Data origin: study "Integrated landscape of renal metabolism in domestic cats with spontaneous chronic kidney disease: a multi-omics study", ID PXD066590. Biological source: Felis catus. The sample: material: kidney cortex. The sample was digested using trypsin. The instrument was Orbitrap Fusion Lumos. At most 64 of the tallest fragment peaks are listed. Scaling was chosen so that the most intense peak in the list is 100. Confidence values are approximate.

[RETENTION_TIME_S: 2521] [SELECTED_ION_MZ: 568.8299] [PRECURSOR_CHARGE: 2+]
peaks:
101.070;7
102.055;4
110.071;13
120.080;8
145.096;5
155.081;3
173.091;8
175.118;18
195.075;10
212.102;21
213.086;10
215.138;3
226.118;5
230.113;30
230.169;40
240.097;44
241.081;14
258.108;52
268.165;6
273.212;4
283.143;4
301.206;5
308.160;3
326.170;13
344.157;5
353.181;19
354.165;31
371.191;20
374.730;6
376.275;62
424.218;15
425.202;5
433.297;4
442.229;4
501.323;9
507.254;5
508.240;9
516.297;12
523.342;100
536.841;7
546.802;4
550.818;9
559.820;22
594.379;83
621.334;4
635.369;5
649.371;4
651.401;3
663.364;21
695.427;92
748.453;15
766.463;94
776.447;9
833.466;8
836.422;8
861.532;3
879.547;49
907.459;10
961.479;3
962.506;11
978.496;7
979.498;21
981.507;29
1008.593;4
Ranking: {"QEIATAFK[+229.1629]": "99%"}
Modifications: a TMT 6/10/11-plex tag on K8
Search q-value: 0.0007
Taxon: Felis catus
Observed mass: 1135.645 Da
Annotation: 101.070 = a1 | 102.055 = immonium E | 120.080 = immonium F | 145.096 = int. AT-CO | 155.081 = int. AT-H2O | 173.091 = int. AT | 230.113 = a2 | 230.169 = intact tag | 240.097 = b2-H2O | 241.081 = b2-NH3 | 258.108 = b2 | 353.181 = b3-H2O | 354.165 = b3-NH3 | 371.191 = b3 | 374.730 = y5-H2O++ | 376.275 = y1 | 424.218 = b4-H2O | 425.202 = b4-NH3 | 442.229 = b4 | 523.342 = y2 | 559.820 = p-H2O++ | 594.379 = y3 | 695.427 = y4 | 748.453 = y5-H2O | 766.463 = y5 | 861.532 = y6-H2O | 879.547 = y6 | 1008.593 = y7